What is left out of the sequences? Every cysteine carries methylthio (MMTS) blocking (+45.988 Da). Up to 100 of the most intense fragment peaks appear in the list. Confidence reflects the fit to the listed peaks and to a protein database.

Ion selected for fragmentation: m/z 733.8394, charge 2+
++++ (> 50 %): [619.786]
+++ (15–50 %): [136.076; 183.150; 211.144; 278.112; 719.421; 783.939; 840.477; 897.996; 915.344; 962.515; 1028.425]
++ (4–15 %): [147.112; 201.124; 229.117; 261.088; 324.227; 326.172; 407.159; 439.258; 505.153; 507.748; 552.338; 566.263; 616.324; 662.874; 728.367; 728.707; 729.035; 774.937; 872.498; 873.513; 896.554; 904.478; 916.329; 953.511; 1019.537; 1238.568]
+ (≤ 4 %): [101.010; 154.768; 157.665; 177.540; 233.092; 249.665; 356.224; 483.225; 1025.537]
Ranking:
1) LDPILCDCILEK, probability 90%
Formula: C62H107N13O19S4; Calculated monoisotopic mass: 1465.6689 Da; Explained intensity: 36%; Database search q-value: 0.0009; Observed mass: 1465.664 Da; Residues the ladder does not order: L1-D2, C6-E11
Ions assigned: 147.112 y1, 201.124 a2, 229.117 b2, 324.227 int(PIL), 326.172 b3, 439.258 b4, 552.338 b5, 619.786 y10(2+), 915.344 y7, 1028.425 y8, 1238.568 y10

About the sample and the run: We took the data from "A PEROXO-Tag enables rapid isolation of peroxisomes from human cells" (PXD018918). Taxonomy: Homo sapiens. Protein digestion was performed with trypsin. The spectra were recorded on Q Exactive HF-X.